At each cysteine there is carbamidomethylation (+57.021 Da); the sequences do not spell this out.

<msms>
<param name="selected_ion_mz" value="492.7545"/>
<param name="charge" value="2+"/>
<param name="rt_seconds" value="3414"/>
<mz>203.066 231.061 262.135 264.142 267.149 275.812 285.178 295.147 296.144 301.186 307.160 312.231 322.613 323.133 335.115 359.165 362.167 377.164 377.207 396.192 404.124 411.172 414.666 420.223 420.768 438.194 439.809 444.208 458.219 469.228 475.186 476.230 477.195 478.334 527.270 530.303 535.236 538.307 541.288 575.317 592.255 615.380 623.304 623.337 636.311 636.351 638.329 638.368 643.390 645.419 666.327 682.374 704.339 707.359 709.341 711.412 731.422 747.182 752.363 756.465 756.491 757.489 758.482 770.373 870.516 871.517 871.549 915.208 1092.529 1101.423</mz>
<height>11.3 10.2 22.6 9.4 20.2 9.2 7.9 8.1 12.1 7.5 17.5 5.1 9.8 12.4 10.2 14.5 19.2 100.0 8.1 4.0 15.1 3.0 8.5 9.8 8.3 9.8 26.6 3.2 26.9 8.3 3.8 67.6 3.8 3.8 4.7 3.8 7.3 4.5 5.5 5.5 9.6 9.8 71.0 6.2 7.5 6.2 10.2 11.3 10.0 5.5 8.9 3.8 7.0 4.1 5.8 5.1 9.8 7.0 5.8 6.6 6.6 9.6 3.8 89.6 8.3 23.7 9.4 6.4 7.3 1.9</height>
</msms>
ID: TLFFVDDK
P(correct): 98%
Modifications: none | Elemental formula: C47H69N9O14 | Theoretical neutral mass: 983.4964 Da | Error: -2.0 ppm | Bonds covered: 5 of 7 | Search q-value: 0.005 | Measured neutral mass: 983.494 Da | Order not fixed by the main ion series: T1-L2, D7-K8
Fragment matches:
203.066 int DD-CO
231.061 int DD
262.135 y2
362.167 int FVD
377.164 y3
458.219 y4-H2O
476.230 y4
477.195 int FVDD
623.304 y5
752.363 y6-H2O
770.373 y6

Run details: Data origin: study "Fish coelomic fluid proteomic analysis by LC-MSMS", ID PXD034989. enzyme=trypsin. Mass spectrometer: timsTOF Pro.